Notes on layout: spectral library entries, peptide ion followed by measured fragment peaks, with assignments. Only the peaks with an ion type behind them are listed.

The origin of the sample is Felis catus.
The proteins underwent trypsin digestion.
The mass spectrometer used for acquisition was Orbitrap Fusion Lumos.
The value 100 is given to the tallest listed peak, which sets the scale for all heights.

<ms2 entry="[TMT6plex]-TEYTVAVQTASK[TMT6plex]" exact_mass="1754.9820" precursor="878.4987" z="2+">
<m_z>230.169 331.218 376.275 460.262 724.370 763.454 869.492 894.478 933.549 993.547 1133.666</m_z>
<relInt>100 30 57 61 46 36 56 62 52 46 49</relInt>
<label>"whole tag" "b1" "y1" "b2" "b4" "y5" "prec-H2O^2+" "b6" "y7" "b7" "y9"</label>
</ms2>
Assignment confidence: confident

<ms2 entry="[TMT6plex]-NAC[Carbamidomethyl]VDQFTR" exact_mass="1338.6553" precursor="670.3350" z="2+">
<m_z>101.071 120.080 158.092 175.118 230.170 259.139 316.218 344.213 387.254 415.250 533.283 534.262 551.293 575.281 646.351 661.328 661.823 674.349 789.376 889.441 917.432 925.414 996.450</m_z>
<relInt>7 13 8 24 94 9 10 24 9 8 9 8 100 30 8 8 20 13 81 8 32 14 22</relInt>
<label>"imm(Q)" "imm(F)" "y1-NH3" "y1" "whole tag" "y2-NH3" "a1" "b1" "a2" "b2" "y4-H2O" "y4-NH3" "y4" "b3" "a4" "prec-H2O^2+" "prec-NH3^2+" "b4" "b5" "a6" "b6" "y7" "y8"</label>
</ms2>
Assignment confidence: confident

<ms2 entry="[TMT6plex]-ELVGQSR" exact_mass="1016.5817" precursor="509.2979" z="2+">
<m_z>101.071 102.055 112.086 158.092 175.118 230.170 245.123 331.217 359.212 447.230 472.296 500.292 546.300 571.365 628.386 659.386 728.450 756.443 843.481</m_z>
<relInt>8 10 13 19 67 100 10 8 30 11 31 29 13 33 17 24 12 25 9</relInt>
<label>"imm(Q)" "imm(E)" "imm(R-NH3)" "y1-NH3" "y1" "whole tag" "y2-NH3" "a1" "b1" "y4" "b2" "prec-H2O^2+" "y5" "b3" "b4" "y6" "a5" "b5" "b6"</label>
</ms2>
Assignment confidence: confident

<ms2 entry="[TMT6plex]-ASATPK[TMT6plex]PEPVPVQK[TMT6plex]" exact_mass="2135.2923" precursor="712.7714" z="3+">
<m_z>169.133 197.128 227.103 230.170 273.212 301.207 325.186 350.732 360.243 376.275 388.239 431.281 455.317 459.276 487.307 504.334 507.821 532.328 556.365 560.324 603.402 611.859 620.868 669.394 700.455 706.768 709.923 710.429 718.928 788.994 799.523 816.988 839.514 877.535 881.019 896.575 918.550 986.637 1014.633 1025.615 1122.669 1240.722 1408.854 1436.839</m_z>
<relInt>6 5 3 51 6 10 3 5 3 19 15 4 5 12 2 22 54 5 3 27 6 3 64 16 100 10 2 3 43 21 5 7 4 3 3 38 6 4 9 4 32 4 2 5</relInt>
<label>"int. PV-CO" "int. PV" "int. PE" "whole tag" "a1" "b1" "int. PVQ" "y4^2+" "a2" "y1" "b2" "a3" "int. PK[TMT6plex]" "b3" "y2-NH3" "y2" "b6^2+" "a4" "int. TPK[TMT6plex]" "b4" "y3" "b8-H2O^2+" "b8^2+" "b9^2+" "y4" "prec-H2O^3+" "b10-H2O^2+" "b10-H2O^2+ 13C" "b10^2+" "y10^2+" "y5" "b12^2+" "y11^2+" "int. PK[TMT6plex]PEPV" "b13^2+" "y6" "y13^2+" "a6" "b6" "y7" "y8" "b8" "a10" "b10"</label>
</ms2>
Assignment confidence: confident